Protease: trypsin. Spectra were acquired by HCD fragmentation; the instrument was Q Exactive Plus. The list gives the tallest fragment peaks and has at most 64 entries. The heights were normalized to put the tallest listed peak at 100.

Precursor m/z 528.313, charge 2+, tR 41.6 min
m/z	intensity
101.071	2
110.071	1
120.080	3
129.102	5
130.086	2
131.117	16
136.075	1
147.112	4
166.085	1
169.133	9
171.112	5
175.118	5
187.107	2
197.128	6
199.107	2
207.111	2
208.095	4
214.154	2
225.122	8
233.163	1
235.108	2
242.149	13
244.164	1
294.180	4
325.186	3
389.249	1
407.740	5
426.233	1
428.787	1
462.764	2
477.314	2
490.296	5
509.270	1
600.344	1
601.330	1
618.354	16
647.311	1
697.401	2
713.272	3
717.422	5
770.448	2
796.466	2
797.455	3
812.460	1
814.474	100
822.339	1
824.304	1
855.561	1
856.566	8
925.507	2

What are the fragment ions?
175.118: y1, 389.249: y3, 490.296: y4, 618.354: y5, 717.422: y6, 814.474: y7, 407.740: y7++, 242.149: b2, 600.344: y5-H2O, 601.330: y5-NH3, 796.466: y7-H2O, 797.455: y7-NH3, 925.507: y8-NH3, 462.764: y8-H2O++, 225.122: b2-NH3, 214.154: a2, 169.133: PV-CO internal, 197.128: PV internal, 325.186: QPV internal, 426.233: PVQT internal, 101.071: imm Q

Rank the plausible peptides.
1. IQPVQTTLR (high)

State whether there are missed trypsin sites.
No missed cleavages.

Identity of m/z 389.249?
m/z 389.249 is y3: the last 3 residues (TLR), charge 1+.

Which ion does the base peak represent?
Ion y7 is the peak at m/z 814.474: the last 7 residues (PVQTTLR), charge 1+.

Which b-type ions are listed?
b2.